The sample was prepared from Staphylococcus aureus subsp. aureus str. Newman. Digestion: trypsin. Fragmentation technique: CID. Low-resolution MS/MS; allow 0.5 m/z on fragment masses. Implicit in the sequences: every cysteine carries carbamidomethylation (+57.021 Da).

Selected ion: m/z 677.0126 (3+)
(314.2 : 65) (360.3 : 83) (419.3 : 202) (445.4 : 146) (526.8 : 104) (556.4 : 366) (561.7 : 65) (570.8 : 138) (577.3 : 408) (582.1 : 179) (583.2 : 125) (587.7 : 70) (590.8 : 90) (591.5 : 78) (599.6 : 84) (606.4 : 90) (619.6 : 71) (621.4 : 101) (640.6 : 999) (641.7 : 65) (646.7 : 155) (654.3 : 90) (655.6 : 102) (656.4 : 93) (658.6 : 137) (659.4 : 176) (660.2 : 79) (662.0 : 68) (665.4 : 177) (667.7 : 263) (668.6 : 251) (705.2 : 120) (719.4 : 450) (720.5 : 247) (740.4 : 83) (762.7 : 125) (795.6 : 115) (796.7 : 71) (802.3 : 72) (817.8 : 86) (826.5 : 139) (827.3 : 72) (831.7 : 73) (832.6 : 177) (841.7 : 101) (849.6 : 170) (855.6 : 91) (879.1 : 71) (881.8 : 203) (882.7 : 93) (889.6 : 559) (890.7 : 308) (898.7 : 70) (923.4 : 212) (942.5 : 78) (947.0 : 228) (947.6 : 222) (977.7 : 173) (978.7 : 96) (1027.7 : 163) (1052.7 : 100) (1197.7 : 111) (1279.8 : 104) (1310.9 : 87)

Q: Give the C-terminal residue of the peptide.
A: That is arginine (R).

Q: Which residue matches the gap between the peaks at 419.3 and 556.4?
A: The residue matching the gap of 137.1 is histidine (H), residue mass 137.1.

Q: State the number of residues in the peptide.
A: 16 amino acid residues.

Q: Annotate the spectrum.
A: 889.6 (y7), 719.4 (y5), 556.4 (y4), 947.0 (y15++), 419.3 (y3), 832.6 (y6 or b14-H2O++), 977.7 (b8), 849.6 (b7), 445.4 (y7++), 826.5 (y13++), 570.8 (b9++), 762.7 (y12++), 705.2 (y11++), 1197.7 (b10), 526.8 (y8++), 655.6 (y10++), 621.4 (b5), 841.7 (b14++), 1052.7 (y8), 978.7 (b8 iso1), 1310.9 (b11), 599.6 (b10++), 360.3 (b3-H2O or y5++)

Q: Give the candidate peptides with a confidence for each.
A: K(+8.01)LQQDVEQYGLYHAYR(+10.01)
Confidence in the match: confident

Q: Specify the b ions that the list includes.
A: b5, b7, b8, b9, b10, b11 and b14.

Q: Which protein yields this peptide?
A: Ribonucleoside-diphosphate reductase (nrdE, A0A0H3KF30), residues 578 to 593.

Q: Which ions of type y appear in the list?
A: y3, y4, y5, y7, y8, y10, y11, y12, y13 and y15.